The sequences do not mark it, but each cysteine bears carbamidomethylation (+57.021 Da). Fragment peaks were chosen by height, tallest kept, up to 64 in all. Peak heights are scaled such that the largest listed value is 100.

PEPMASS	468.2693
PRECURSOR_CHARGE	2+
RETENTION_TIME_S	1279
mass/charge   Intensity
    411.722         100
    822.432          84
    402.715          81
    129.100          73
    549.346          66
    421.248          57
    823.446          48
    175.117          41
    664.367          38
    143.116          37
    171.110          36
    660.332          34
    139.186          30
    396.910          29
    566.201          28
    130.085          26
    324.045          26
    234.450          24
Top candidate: IGTDKVFR
Probability correct: 99%
Formula: C42H70N12O12
Theoretical neutral mass: 934.5236 Da
Intensity explained: 63%
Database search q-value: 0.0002
From protein: Proteasome subunit alpha type-2-B (PAB2, Q8L4A7)
Location: 213-220
Order not fixed by the main ion series: V6-F7
Peak assignments: 175.117: y1, 421.248: y3, 549.346: y4, 664.367: y5, 822.432: y7, 411.722: y7++, 171.110: b2, 402.715: y7-H2O++, 143.116: a2

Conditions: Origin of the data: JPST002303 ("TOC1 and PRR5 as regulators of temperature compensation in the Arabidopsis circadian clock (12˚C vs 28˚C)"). The sample under study is from Arabidopsis thaliana. Peptides were produced with trypsin as the protease. Spectra were recorded on Orbitrap Exploris 480 using HCD fragmentation.